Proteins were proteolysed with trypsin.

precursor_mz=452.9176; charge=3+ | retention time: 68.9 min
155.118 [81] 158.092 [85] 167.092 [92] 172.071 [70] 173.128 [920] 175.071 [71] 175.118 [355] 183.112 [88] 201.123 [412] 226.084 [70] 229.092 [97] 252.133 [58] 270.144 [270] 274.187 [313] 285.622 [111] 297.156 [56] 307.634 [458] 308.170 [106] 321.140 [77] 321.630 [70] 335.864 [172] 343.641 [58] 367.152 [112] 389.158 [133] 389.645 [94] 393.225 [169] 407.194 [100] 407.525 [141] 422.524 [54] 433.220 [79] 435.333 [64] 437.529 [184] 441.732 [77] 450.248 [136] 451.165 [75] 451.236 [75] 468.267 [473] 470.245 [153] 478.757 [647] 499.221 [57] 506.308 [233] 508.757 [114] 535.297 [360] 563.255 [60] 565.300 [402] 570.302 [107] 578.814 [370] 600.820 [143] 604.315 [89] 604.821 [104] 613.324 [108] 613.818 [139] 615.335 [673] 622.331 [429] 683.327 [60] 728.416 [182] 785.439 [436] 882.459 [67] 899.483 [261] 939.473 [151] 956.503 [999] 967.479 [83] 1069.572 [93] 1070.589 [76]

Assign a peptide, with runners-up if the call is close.
ISSLGNGLFH(cam)VR, 90%

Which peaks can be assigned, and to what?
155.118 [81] [?] 158.092 [85] [y1-NH3] 167.092 [92] [?] 172.071 [70] [int GN] 173.128 [920] [a2] 175.071 [71] [int SS] 175.118 [355] [y1] 183.112 [88] [b2-H2O] 201.123 [412] [b2] 226.084 [70] [?] 229.092 [97] [int GNG] 252.133 [58] [?] 270.144 [270] [b3-H2O] 274.187 [313] [y2] 285.622 [111] [?] 297.156 [56] [?] 307.634 [458] [?] 308.170 [106] [y4++] 321.140 [77] [?] 321.630 [70] [?] 335.864 [172] [?] 343.641 [58] [?] 367.152 [112] [?] 389.158 [133] [?] 389.645 [94] [?] 393.225 [169] [y6++] 407.194 [100] [?] 407.525 [141] [?] 422.524 [54] [?] 433.220 [79] [?] 435.333 [64] [?] 437.529 [184] [?] 441.732 [77] [y7-NH3++] 450.248 [136] [y7++] 451.165 [75] [?] 451.236 [75] [y3-NH3] 468.267 [473] [y3] 470.245 [153] [y8-NH3++] 478.757 [647] [y8++] 499.221 [57] [?] 506.308 [233] [?] 508.757 [114] [?] 535.297 [360] [y9++] 563.255 [60] [?] 565.300 [402] [?] 570.302 [107] [y10-NH3++] 578.814 [370] [y10++] 600.820 [143] [?] 604.315 [89] [?] 604.821 [104] [?] 613.324 [108] [y11-H2O++] 613.818 [139] [y11-NH3++] 615.335 [673] [y4] 622.331 [429] [y11++] 683.327 [60] [?] 728.416 [182] [y5] 785.439 [436] [y6] 882.459 [67] [y7-NH3] 899.483 [261] [y7] 939.473 [151] [y8-NH3] 956.503 [999] [y8] 967.479 [83] [?] 1069.572 [93] [?] 1070.589 [76] [?]

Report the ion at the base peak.
The annotation at m/z 956.503 is y8, which stands for the last 8 residues (GNGLFHVR), charge 1+.

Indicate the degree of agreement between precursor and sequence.
Since the calculated m/z is 452.9176, the error works out to 0.0 ppm.